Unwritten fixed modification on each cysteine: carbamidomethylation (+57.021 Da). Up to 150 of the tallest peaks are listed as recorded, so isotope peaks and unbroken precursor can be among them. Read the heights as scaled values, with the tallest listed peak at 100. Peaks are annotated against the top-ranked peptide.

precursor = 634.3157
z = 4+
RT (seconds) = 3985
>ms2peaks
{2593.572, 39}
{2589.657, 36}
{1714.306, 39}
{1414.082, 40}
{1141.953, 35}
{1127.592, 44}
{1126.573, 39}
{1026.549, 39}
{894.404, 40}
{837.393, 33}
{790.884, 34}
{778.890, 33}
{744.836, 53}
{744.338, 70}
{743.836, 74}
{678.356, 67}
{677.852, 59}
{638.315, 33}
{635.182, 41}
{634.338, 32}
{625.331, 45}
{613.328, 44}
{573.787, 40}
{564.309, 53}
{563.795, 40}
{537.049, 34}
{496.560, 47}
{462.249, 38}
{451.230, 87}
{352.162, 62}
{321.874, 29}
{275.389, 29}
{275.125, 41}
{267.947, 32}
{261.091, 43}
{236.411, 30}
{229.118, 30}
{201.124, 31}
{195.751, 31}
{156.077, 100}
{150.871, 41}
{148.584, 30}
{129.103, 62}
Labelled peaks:
352.162 b3
451.230 b4
563.795 y10²⁺
564.309 b5
613.328 y11²⁺
677.852 y12²⁺
678.356 b7
778.890 y14²⁺
1126.573 y10
Best candidate: DHVVLGGGQDAMEVTTTSTRQGKF
Estimated confidence: 0.90
Modifications: none
Share of listed intensity explained: 26%
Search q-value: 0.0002
Protein's organism: Trichoplusia ni
Neutral mass: 2533.234 Da
Stretches of unproven order: D1-V3, G8-D10, A11-M12, T15-F24

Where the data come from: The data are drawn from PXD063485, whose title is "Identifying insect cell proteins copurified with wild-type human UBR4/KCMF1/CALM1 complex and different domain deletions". In terms of species, the sample is from Trichoplusia ni. Experimental condition: strain: High Five cells; material: purified recombinant human UBR4/KCMF1/CALM1 complex with copurified insect proteins; extract: HisTrap affinity and size-exclusion purification. The sample was digested using Asp-N. Mass spectrometer Orbitrap Exploris 480, fragmentation HCD.